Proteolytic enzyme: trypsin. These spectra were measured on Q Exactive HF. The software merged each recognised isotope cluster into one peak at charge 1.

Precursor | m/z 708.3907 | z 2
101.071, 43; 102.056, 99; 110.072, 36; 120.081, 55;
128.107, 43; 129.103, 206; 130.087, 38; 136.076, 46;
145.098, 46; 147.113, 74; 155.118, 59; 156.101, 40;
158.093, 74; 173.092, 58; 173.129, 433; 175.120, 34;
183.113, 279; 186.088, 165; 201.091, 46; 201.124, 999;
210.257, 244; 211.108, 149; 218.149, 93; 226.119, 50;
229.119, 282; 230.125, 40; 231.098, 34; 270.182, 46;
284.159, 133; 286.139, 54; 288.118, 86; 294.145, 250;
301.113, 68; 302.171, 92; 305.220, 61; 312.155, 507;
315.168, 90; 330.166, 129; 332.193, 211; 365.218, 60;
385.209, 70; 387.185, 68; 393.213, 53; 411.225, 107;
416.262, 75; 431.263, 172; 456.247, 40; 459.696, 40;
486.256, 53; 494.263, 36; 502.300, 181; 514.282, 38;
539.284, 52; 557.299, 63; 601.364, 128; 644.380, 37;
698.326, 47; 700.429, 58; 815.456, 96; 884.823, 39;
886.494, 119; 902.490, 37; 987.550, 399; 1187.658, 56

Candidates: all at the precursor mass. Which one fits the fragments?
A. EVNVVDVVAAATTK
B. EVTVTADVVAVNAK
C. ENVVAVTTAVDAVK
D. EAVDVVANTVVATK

Answer: B

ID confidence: confident
Ion assignments: y1 at 147.113, y2 at 218.149, y3 at 332.193, y4 at 431.263, y5 at 502.300, y6 at 601.364, y7 at 700.429, y8 at 815.456, y9 at 886.494, y10 at 987.550, y12 at 1187.658, b2 at 229.119, b3 at 330.166, y1-18 at 129.103, y1-17 at 130.087, y3-17 at 315.168, b2-18 at 211.108, b3-18 at 312.155, b4-18 at 411.225, b7-18 at 698.326, a1 at 102.056, a2 at 201.124, a3 at 302.171, internal TA-28 at 145.098, internal NA-28 at 158.093, internal TA at 173.092, internal NA at 186.088, internal VVA at 270.182, internal ADV at 286.139, internal TAD at 288.118, internal ADVV at 385.209, internal VTAD at 387.185